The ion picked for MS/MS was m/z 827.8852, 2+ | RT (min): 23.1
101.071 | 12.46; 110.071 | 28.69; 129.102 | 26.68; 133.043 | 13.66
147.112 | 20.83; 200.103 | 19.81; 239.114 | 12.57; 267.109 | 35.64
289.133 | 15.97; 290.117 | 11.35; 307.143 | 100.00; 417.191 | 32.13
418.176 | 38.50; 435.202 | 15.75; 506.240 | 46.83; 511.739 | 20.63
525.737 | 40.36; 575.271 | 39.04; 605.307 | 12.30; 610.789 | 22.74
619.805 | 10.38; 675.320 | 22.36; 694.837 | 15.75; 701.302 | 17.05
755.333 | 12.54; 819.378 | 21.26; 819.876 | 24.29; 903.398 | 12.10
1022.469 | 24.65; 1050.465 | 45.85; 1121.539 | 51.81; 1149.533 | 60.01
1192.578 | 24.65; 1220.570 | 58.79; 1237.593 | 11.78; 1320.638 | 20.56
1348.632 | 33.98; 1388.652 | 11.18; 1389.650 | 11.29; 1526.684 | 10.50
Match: HEYRDTTFVAQC[Carbamidomethyl]K
Probability correct: 99%
Modifications: carbamidomethylation on C12 | Molecular formula: C71H107N21O23S | Precursor error: -0.7 ppm | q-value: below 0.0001 | Neutral mass: 1653.756 Da | Order taken from the database: H1-E2, Y3-D5
Peak identities: Q immonium 101.071; H immonium 110.071; y(1)-H2O 129.102; C(cam) immonium 133.043; y(1) 147.112; int. AQ 200.103; a(2) 239.114; b(2) 267.109; y(2)-H2O 289.133; y(2)-NH3 290.117; y(2) 307.143; y(3)-H2O 417.191; y(3)-NH3 418.176; y(3) 435.202; y(4) 506.240; b(8)++ 525.737; b(9)++ 575.271; y(5) 605.307; b(10)++ 610.789; y(11)++ 694.837; b(5) 701.302; prec-NH3++ 819.378; prec-NH3++ iso1 819.876; b(7) 903.398; a(8) 1022.469; b(8) 1050.465; a(9) 1121.539; b(9) 1149.533; a(10) 1192.578; b(10) 1220.570; a(11) 1320.638; b(11) 1348.632; y(11) 1388.652; y(11) iso1 1389.650

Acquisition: Sample organism: Prevotella intermedia ATCC 25611 = DSM 20706. Sample details: strain: ATCC 25611; medium: brain-heart infusion and tryptic soy broth with hemin, vitamin K and cysteine; time: 24 h growth. Enzyme used for proteolysis: trypsin. Which instrument? Orbitrap Fusion Lumos.